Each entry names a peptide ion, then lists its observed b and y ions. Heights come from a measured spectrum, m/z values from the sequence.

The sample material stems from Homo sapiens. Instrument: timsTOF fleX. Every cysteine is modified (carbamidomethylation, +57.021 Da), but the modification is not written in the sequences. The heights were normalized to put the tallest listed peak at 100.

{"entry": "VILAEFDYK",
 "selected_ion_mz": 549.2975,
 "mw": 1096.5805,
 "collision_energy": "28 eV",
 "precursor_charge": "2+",
 "ions": [[326.244,23,"b(3)"],[397.281,27,"b(4)"],[425.203,25,"y(3)"],[572.271,44,"y(4)"],[701.314,65,"y(5)"],[772.351,92,"y(6)"],[885.435,100,"y(7)"],[998.519,17,"y(8)"]]}

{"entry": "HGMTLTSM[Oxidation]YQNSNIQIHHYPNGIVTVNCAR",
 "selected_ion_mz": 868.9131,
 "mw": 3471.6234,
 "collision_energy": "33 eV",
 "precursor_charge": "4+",
 "ions": [[520.230,48,"y(4)"],[600.811,66,"y(11)(2+)"],[619.298,35,"y(5)"],[720.346,44,"y(6)"],[750.872,100,"y(13)(2+)"],[797.853,10,"b(14)(2+)"],[819.402,27,"y(14)(2+)"],[819.414,46,"y(7)"],[918.424,66,"b(16)(2+)"],[939.973,74,"y(16)(2+)"],[1038.438,56,"b(9)"],[1097.053,41,"y(19)(2+)"],[1137.015,63,"b(19)(2+)"],[1166.497,12,"b(10)"],[1200.615,10,"y(11)"],[1481.615,29,"b(13)"]]}

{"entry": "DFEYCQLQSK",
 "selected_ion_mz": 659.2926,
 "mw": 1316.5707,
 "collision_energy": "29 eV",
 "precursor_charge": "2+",
 "ions": [[362.203,78,"y(3)"],[392.145,88,"b(3)"],[475.287,84,"y(4)"],[555.209,77,"b(4)"],[603.346,42,"y(5)"],[763.377,100,"y(6)"],[843.298,41,"b(6)"],[926.440,73,"y(7)"],[956.382,55,"b(7)"],[1055.483,97,"y(8)"],[1084.440,97,"b(8)"],[1171.472,59,"b(9)"]]}

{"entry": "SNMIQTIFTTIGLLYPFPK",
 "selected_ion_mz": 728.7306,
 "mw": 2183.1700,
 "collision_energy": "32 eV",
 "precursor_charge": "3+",
 "ions": [[446.207,100,"b(4)"],[488.287,84,"y(4)"],[651.350,87,"y(5)"],[675.313,62,"b(6)"],[764.434,80,"y(6)"],[877.518,90,"y(7)"],[934.540,70,"y(8)"],[935.466,31,"b(8)"],[1036.513,34,"b(9)"]]}

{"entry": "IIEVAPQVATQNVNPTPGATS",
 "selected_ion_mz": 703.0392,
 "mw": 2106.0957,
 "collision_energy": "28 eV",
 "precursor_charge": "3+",
 "ions": [[356.218,42,"b(3)"],[432.209,36,"y(5)"],[455.286,39,"b(4)"],[526.324,100,"b(5)"],[533.257,9,"y(6)"],[623.376,25,"b(6)"],[630.309,57,"y(7)"],[744.352,54,"y(8)"],[751.435,14,"b(7)"],[843.421,55,"y(9)"],[850.503,22,"b(8)"],[921.540,53,"b(9)"],[957.464,9,"y(10)"],[1022.588,24,"b(10)"],[1186.570,31,"y(12)"],[1477.801,56,"b(14)"]]}

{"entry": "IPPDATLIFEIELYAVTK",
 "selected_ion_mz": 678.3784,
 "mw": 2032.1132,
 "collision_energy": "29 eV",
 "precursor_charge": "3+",
 "ions": [[821.477,62,"b(8)"],[823.456,58,"y(7)"],[936.540,65,"y(8)"],[968.545,100,"b(9)"],[1212.651,71,"y(10)"]]}

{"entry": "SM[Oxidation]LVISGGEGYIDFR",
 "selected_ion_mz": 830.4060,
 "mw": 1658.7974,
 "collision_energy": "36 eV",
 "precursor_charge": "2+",
 "ions": [[235.075,34,"b(2)"],[322.187,13,"y(2)"],[348.159,20,"b(3)"],[437.214,8,"y(3)"],[447.227,31,"b(4)"],[550.298,14,"y(4)"],[560.311,18,"b(5)"],[647.343,19,"b(6)"],[713.362,30,"y(5)"],[770.383,14,"y(6)"],[899.426,24,"y(7)"],[1013.469,25,"y(9)"],[1100.501,20,"y(10)"],[1110.514,100,"b(11)"],[1213.585,24,"y(11)"],[1312.653,19,"y(12)"]]}